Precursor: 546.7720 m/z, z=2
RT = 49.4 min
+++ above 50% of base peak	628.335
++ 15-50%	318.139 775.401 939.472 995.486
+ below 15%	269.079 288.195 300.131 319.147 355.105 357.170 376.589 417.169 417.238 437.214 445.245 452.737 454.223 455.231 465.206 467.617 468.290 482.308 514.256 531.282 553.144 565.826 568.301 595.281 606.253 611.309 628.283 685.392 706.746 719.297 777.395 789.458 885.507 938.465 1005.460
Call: PGYFPNELR - 0.99
Modifications: none | Chemical formula: C51H73N13O14 | Error: -9.6 ppm | Explained intensity: 79% | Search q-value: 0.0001 | Peptide ends: one end was not made by the enzyme
Annotation: y5 (628.335) | y8 (995.486) | y6 (775.401) | b3 (318.139) | y5-NH3 (611.309) | y7 (938.465) | y4-NH3 (514.256) | b4 (465.206) | y3 (417.238) | a4 (437.214) | y4 (531.282) | b3-H2O (300.131) | int NEL (357.170) | int PNEL (454.223) | y2 (288.195)

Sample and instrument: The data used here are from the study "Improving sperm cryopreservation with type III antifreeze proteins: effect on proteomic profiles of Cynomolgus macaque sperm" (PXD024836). Conditions of this sample: organism: Macaca fascicularis; material: sperm. Cleaved with trypsin. The instrument in this experiment was timsTOF Pro.